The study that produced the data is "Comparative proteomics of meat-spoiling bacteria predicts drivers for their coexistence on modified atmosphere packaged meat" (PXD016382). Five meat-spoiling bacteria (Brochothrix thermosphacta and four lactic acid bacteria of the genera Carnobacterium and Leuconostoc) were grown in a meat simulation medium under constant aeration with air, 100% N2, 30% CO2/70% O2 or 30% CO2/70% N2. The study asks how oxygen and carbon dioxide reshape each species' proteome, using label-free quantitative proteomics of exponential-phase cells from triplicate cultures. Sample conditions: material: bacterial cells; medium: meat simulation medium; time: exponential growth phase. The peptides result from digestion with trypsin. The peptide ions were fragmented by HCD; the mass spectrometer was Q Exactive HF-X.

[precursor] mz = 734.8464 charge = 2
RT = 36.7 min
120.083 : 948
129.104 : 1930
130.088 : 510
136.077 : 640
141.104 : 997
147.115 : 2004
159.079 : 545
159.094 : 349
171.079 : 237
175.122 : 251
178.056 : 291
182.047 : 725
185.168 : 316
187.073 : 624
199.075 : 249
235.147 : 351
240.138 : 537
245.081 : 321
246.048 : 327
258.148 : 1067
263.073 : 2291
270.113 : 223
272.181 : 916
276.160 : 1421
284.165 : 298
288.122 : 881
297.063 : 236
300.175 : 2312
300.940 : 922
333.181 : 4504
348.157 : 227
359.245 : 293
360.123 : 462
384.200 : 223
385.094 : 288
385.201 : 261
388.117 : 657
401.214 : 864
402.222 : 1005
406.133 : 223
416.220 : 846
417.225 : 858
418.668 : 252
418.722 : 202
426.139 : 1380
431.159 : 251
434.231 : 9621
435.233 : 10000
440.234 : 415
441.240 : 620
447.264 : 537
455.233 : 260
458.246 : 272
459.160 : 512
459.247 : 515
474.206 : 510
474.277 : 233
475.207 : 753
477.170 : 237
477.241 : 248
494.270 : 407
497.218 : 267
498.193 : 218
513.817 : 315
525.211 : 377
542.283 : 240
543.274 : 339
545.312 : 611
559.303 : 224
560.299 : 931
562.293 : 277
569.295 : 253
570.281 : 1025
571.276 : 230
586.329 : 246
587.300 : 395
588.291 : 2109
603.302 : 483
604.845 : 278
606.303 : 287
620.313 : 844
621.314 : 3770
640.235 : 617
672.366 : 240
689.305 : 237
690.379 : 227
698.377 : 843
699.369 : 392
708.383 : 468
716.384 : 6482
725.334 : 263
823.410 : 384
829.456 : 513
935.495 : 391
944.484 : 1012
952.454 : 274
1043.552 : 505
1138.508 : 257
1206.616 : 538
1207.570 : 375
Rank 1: DM(+15.99)YVDIPGN(+0.98)GKDK 80%
Measured neutral mass: 1467.678 Da
Annotation: [(129.104, "y1-H2O"), (130.088, "y1-NH3"), (136.077, "Imm-Y"), (147.115, "y1"), (199.075, "b2-CH4SO"), (263.073, "b2"), (426.139, "b3"), (447.264, "y4"), (497.218, "a4"), (525.211, "b4"), (562.293, "y5"), (640.235, "b5"), (829.456, "y8"), (944.484, "y9"), (1043.552, "y10"), (1206.616, "y11")]